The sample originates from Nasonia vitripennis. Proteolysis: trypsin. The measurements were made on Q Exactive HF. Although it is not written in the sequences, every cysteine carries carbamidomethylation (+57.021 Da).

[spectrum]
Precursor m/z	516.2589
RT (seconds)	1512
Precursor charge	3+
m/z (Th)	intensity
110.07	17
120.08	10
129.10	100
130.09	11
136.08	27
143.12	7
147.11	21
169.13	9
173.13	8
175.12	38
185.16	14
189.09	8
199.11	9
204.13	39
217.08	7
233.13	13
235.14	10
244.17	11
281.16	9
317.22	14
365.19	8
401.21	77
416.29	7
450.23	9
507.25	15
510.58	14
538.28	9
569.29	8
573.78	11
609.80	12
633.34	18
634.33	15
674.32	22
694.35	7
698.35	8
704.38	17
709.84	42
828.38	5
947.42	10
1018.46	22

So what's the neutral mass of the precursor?
Subtract 1.00728 from the m/z and multiply the result by 3: 1545.755 Da.

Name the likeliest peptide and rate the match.
* KAEGFDRNLDPER, firm

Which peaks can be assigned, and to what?
120.08,immonium F
175.12,y1
401.21,y3
450.23,y7++
510.58,parent-NH3+++
573.78,b10++
609.80,y10++
674.32,y11++
709.84,y12++
Another precursor seems to contribute: M(ox)LVHQSQAGCVIGK [z=3] - y1 147.11, y2 204.13, y3 317.22, y4 416.29, y6 633.34, y7 704.38